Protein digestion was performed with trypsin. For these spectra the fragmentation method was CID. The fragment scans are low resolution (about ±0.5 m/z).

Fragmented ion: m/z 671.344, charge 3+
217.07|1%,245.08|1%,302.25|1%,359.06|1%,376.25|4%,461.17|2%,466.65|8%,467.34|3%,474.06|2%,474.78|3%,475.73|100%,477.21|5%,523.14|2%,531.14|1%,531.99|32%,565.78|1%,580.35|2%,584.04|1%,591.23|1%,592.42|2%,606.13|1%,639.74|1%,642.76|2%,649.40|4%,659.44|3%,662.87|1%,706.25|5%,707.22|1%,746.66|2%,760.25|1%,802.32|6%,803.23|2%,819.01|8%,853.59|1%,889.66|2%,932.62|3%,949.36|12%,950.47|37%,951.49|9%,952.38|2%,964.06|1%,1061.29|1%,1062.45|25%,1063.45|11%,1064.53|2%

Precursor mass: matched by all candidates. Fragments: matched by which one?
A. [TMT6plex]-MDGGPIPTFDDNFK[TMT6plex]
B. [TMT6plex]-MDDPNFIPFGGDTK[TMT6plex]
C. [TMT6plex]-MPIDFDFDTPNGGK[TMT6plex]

The answer is [TMT6plex]-MDDPNFIPFGGDTK[TMT6plex], option B.

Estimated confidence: 99%
Annotation:
y1: 376.25
y7++: 475.73
y2: 477.21
b7++: 531.99
y3: 592.42
y4: 649.40
y5: 706.25
y5 isotope: 707.22
b5: 802.32
b5 isotope: 803.23
b13++: 819.01
b6: 949.36
y7: 950.47
y7 isotope: 951.49
b7: 1062.45